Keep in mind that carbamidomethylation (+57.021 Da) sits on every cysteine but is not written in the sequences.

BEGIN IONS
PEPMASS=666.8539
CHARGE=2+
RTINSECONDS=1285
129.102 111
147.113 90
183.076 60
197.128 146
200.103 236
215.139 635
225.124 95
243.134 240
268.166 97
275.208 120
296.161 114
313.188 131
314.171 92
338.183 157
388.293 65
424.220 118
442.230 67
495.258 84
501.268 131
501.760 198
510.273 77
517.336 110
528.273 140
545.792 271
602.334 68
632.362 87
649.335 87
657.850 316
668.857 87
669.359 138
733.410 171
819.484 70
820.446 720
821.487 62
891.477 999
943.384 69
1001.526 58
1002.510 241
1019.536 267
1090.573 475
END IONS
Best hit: ELAQASTDELKK (prob. 99%)
PTMs: none
Molecular formula: C56H97N15O22
Calculated mass: 1331.6933 Da
Share of listed intensity explained: 85%
Cleavages seen: 11 of 11
Taxon: Pisum sativum
Observed mass: 1331.693 Da
Marked peaks: y1-H2O = 129.102, y1 = 147.113, internal-AQ = 200.103, a2 = 215.139, b2-H2O = 225.124, b2 = 243.134, y2 = 275.208, b3-H2O = 296.161, internal-LAQ = 313.188, b3 = 314.171, y3 = 388.293, b4-H2O = 424.220, b4 = 442.230, b5-H2O = 495.258, y9-H2O^2+ = 501.268, y9-NH3^2+ = 501.760, y9^2+ = 510.273, y4 = 517.336, y10^2+ = 545.792, y11^2+ = 602.334, y5 = 632.362, p-H2O^2+ = 657.850, y6 = 733.410, y7 = 820.446, y8 = 891.477, y9-H2O = 1001.526, y9-NH3 = 1002.510, y9 = 1019.536, y10 = 1090.573

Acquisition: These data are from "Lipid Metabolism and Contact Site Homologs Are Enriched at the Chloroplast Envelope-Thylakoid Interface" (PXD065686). Organism(s): Lathyrus oleraceus. Experimental condition: material: chloroplast membrane fraction; extract: sucrose gradient membrane fraction, in-gel tryptic digest. The proteins underwent trypsin digestion. Which instrument? Orbitrap Eclipse.